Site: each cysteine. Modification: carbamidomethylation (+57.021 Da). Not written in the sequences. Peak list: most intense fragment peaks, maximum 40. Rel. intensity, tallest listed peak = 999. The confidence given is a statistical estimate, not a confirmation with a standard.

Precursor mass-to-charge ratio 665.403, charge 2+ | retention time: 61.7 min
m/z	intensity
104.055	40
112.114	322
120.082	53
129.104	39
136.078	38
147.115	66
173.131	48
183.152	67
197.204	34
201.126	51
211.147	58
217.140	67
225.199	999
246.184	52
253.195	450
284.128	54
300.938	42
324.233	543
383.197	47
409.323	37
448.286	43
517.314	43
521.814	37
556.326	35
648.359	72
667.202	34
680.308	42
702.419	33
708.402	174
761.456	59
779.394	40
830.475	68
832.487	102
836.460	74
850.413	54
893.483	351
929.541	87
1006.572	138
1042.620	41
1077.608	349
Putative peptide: [Delta:H(2)C(2)]-LIAIGGAPYSTLK
Probability: 85%
Also possible: something unlisted - 15%
Modifications: an acetaldehyde adduct on the N-terminus
Theoretical neutral mass: 1328.7704 Da
Matched intensity: 72%
Bond coverage: 7 of 12
Explained peaks: 225.199 a2, 324.233 b3, 253.195 b2, 893.483 y9, 1077.608 y11, 112.114 a1, 708.402 y6, 1006.572 y10, 836.460 y8, 147.115 y1, 448.286 y4, 129.104 y1-H2O, 136.078 Y immonium

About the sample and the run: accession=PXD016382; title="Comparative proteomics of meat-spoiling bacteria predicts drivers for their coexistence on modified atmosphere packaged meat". Conditions of this sample: material: bacterial cells; medium: meat simulation medium; time: exponential growth phase. Cleavage enzyme: trypsin. How were the spectra acquired? On Q Exactive HF-X, using HCD.